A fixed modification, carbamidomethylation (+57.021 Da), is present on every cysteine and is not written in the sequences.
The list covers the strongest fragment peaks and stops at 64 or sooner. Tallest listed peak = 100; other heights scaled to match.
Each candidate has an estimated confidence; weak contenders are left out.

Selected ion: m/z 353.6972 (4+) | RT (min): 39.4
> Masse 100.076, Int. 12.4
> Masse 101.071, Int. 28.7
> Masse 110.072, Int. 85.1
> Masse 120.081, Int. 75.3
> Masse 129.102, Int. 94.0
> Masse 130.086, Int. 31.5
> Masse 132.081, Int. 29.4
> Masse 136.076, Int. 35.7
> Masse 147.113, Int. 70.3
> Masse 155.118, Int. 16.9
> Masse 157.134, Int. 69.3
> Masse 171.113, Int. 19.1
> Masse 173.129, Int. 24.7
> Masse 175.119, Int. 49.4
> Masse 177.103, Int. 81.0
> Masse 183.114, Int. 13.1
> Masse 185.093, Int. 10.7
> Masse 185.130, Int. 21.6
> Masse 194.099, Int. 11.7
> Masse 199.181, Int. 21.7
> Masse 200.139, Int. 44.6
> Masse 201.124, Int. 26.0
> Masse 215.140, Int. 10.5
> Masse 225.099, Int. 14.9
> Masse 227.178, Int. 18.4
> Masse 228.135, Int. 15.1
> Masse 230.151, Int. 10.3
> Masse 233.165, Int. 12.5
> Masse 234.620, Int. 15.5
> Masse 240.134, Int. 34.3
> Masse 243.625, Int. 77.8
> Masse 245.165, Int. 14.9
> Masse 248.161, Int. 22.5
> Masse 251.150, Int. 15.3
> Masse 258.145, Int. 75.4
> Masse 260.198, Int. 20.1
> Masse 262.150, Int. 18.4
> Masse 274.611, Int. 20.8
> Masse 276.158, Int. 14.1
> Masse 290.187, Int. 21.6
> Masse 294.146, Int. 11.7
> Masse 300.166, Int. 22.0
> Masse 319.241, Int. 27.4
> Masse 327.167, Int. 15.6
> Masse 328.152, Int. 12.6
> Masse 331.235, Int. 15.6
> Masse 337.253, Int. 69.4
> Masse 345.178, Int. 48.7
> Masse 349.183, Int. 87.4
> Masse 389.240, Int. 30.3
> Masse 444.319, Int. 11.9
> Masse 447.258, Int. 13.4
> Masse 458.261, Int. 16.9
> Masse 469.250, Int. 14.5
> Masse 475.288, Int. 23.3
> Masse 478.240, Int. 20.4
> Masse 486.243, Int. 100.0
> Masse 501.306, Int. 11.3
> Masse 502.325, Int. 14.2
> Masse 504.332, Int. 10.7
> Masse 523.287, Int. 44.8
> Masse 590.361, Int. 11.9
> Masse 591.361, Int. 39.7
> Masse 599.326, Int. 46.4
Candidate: KESLQNLLHSSR
Posterior probability: 99%
Modified residues: none
Explained intensity: 38%
Taxon: Homo sapiens
Order taken from the database: K1-E2, N6-L7
Ions assigned:
imm Q 101.07
imm H 110.07
y1 175.12
a2 230.15
y4-18^2+ 234.62
b2-18 240.13
y4^2+ 243.63
b2 258.15
y2 262.15
y7^3+ 276.16
y5^2+ 300.17
b3-18 327.17
b3-17 328.15
b3 345.18
y3 349.18
b4 458.26
y8-17^2+ 469.25
y4 486.24
y5 599.33

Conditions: In terms of species, the sample is from Homo sapiens. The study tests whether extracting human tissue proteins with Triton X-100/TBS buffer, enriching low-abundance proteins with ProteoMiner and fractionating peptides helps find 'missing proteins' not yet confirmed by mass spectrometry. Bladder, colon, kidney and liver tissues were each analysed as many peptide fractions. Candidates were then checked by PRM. Experimental condition: material: liver tissue; method: LC-MS/MS, Q Exactive HF. The protease used was trypsin. Precursor fragmentation: HCD.